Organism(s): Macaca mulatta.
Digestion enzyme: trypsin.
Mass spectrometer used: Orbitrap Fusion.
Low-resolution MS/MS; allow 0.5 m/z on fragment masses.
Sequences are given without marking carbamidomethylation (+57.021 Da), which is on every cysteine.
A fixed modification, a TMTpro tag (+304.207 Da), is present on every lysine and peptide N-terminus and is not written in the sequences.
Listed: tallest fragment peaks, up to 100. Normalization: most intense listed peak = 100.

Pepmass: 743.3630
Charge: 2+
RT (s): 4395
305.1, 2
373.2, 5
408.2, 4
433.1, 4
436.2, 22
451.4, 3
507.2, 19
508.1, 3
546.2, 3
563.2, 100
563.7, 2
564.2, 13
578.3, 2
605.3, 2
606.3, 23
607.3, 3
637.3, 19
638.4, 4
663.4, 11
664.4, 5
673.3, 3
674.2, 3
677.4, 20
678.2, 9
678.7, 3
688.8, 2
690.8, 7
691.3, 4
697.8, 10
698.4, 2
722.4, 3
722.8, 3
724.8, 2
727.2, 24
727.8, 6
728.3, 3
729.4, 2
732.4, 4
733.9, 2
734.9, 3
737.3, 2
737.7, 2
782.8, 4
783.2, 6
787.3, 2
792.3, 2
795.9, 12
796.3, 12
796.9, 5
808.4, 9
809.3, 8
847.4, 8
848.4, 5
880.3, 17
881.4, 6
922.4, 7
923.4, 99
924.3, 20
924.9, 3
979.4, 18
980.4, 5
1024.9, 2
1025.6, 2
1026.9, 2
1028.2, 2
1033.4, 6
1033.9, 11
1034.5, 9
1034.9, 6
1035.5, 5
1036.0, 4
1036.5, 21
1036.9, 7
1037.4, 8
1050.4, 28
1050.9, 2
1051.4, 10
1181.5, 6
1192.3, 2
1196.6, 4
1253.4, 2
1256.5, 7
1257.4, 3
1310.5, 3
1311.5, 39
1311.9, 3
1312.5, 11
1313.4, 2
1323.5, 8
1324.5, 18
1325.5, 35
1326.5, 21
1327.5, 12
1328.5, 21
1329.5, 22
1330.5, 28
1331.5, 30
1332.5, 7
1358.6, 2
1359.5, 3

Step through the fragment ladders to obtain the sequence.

The precursor at m/z 743.3630, charge 2+, has a neutral mass of 1484.711 Da.

y ions in order from the C-terminus, measured from water plus a proton (19.018):
y 563.2: +544.2 = unidentified residues
y 678.2: +115.0 = D
y 880.3: +202.1 = possibly A + M, or D + S, or T + T (order not shown)
y 979.4: +99.1 = V
y 1050.4: +71.0 = A
The last y ion falls 435.3 short of MH+, which corresponds to M with the terminal +304.21

b ladder as read from the N-terminus, with a proton (1.007) as the base:
b1 436.2: +435.2 = M with the terminal +304.21
b2 507.2: +71.0 = A
b3 606.3: +99.1 = V
b4 677.4: +71.1 = A
b5 808.4: +131.0 = M
b6 923.4: +115.0 = D
b7 1036.5: +113.1 = L/I
b8 1196.6: +160.1 = C(+57.02)
b9 1311.5: +114.9 = D
Last b -> MH+ - H2O (whole peptide): 156.2 = R

Assigned peptide MAVAMDLCDR, theoretical mass 1484.711 Da. The masses do not tell L from I, so that choice is not read from the ladders.

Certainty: almost certain, 99%
Marked peaks: {"408.2": "a1", "433.1": "y3-NH3", "436.2": "b1", "507.2": "b2", "508.1": "b2 isotope", "546.2": "y4-NH3", "563.2": "y4", "578.3": "a3", "606.3": "b3", "607.3": "b3 isotope", "677.4": "b4", "678.2": "y5", "792.3": "y6-NH3", "808.4": "b5", "880.3": "y7", "881.4": "y7 isotope", "923.4": "b6", "924.3": "b6 isotope", "979.4": "y8", "980.4": "y8 isotope", "1033.4": "y9-NH3", "1036.5": "b7", "1050.4": "y9", "1196.6": "b8", "1311.5": "b9"}